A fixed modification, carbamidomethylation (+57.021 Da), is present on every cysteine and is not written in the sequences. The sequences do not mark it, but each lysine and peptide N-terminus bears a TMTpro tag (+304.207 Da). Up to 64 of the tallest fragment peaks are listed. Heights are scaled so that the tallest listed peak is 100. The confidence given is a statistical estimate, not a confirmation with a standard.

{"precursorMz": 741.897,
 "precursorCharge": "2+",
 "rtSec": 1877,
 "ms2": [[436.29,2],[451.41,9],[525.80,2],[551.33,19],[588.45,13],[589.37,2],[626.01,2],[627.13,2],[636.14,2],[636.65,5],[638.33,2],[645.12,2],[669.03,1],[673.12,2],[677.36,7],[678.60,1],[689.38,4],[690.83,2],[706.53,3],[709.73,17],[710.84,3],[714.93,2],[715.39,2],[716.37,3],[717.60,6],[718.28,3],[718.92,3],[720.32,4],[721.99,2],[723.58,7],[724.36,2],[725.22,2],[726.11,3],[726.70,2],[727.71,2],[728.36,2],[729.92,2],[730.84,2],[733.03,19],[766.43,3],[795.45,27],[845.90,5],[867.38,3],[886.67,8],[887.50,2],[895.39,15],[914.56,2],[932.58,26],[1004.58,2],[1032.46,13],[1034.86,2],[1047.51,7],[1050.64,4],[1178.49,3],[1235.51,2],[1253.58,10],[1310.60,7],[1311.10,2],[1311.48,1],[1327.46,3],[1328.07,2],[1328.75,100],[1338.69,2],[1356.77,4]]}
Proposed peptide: MDSQEHK (prob. 0.99)
Mods: only the fixed ones
Chemical formula: C50[13C]14H105N13[15N]4O20S
Explained intensity: 34%
Backbone bonds with an ion: 5 of 6
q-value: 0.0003
Species: Mus musculus
Measured neutral mass: 1481.779 Da
Annotation: y1 (451.41), y2 (588.45), y3 (717.60), y5 (932.58), y6 (1047.51), b1 (436.29), b2 (551.33), b4 (766.43), b5 (895.39), b6 (1032.46), y5-18 (914.56), a5 (867.38), a6 (1004.58), precursor-18^2 (733.03), y2 isotope (589.37)

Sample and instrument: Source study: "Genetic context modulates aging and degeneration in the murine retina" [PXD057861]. The sample material stems from Mus musculus. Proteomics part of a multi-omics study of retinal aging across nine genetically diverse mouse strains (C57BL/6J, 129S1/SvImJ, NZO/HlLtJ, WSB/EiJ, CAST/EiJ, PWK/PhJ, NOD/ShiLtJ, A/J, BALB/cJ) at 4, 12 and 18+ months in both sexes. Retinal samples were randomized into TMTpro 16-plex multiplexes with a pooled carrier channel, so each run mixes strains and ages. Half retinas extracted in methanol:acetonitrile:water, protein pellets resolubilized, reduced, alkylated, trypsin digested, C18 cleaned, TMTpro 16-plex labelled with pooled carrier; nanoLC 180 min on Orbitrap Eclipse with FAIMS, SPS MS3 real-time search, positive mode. The sample: material: retina; mixed conditions: nine mouse strains at 4, 12 and 18 months, both sexes, plus pooled carrier channel. Proteins were digested with trypsin. Measured on Orbitrap Eclipse (CID). Fragments were measured at unit resolution, so match them within 0.5 m/z.